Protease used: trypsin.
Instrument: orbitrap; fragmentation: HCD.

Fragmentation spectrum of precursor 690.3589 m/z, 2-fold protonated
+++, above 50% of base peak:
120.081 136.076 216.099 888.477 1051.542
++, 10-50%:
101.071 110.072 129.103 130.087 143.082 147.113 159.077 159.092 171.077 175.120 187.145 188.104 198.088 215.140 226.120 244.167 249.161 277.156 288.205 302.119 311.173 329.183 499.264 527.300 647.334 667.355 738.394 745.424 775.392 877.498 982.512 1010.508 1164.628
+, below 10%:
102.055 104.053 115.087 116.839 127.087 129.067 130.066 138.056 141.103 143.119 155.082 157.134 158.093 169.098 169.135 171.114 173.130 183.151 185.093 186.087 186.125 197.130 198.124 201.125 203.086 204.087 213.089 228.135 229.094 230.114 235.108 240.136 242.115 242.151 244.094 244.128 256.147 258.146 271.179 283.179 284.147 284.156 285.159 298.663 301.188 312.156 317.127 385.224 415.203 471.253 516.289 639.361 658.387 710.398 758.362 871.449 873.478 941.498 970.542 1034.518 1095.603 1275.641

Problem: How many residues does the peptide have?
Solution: 11 residues long.

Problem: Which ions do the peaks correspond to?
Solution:
- y1, 175.120
- y2, 288.205
- y4, 516.289
- y5, 647.334
- y6, 775.392
- y7, 888.477
- y8, 1051.542
- y9, 1164.628
- b2, 216.099
- b3, 329.183
- y1-NH3, 158.093
- y2-NH3, 271.179
- y3-NH3, 385.224
- y4-NH3, 499.264
- y6-NH3, 758.362
- y7-NH3, 871.449
- y8-NH3, 1034.518
- b2-H2O, 198.088
- b3-H2O, 311.173
- b3-NH3, 312.156
- a2, 188.104
- a3, 301.188
- int. TL-CO, 187.145
- int. TL-H2O, 197.130
- int. TL, 215.140
- int. NL, 228.135
- int. NN, 229.094
- int. LQ, 242.151
- int. LY-CO, 249.161
- int. LY, 277.156
- Q immonium, 101.071
- M immonium, 104.053
- Y immonium, 136.076

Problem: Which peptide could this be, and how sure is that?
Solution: NTLYLQMNNLR (0.99)

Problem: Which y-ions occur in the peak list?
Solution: y1, y2, y4, y5, y6, y7, y8 and y9.

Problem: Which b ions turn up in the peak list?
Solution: b2 and b3.

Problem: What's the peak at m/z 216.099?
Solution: Assignment for m/z 216.099: b2, i.e. the first 2 residues (NT), charge 1+.